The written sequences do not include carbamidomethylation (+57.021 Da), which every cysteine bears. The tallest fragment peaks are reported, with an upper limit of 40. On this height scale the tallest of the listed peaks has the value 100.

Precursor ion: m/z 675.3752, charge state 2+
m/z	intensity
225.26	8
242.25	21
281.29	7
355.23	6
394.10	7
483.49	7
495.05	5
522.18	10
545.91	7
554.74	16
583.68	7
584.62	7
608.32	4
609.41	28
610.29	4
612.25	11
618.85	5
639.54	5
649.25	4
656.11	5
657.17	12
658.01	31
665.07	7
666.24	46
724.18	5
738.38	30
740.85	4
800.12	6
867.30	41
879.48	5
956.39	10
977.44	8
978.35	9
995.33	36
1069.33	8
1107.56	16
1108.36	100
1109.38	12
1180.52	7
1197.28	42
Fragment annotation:
- y2, 281.29
- y3, 394.10
- y4, 522.18
- y5, 609.41
- y6, 738.38
- y7, 867.30
- y8, 995.33
- y9, 1108.36
- y9^2, 554.74
- y10^2, 618.85
- b2, 242.25
- b3, 355.23
- b5, 612.25
- b8, 956.39
- b9, 1069.33
- b10, 1197.28
- y8-18, 977.44
- y8-17, 978.35
- b2-17, 225.26
- b6-17, 724.18
- b10-17, 1180.52
- parent-18^2, 666.24
- y5 iso1, 610.29
- y9 iso1, 1109.38
Assignment: LQLQEESQLQK(+6)
Probability: 0.99
Formula: C51[13C]6H98N16O21; Calculated monoisotopic mass: 1348.7294 Da; Precursor mass error: +4.8 ppm; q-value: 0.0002; Protein's organism: Mus musculus

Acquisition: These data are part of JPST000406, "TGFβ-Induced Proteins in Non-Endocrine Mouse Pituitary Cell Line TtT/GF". The sample is from Mus musculus. Sample details: strain: TtT/GF; material: cultured cells; silac mix: vehicle (light) and SB431542 TGFβ receptor I inhibitor (heavy); fraction: fraction 4. The proteins were cleaved with trypsin. Instrument | LTQ Orbitrap. Fragment masses are of low resolution, good to about 0.5 m/z.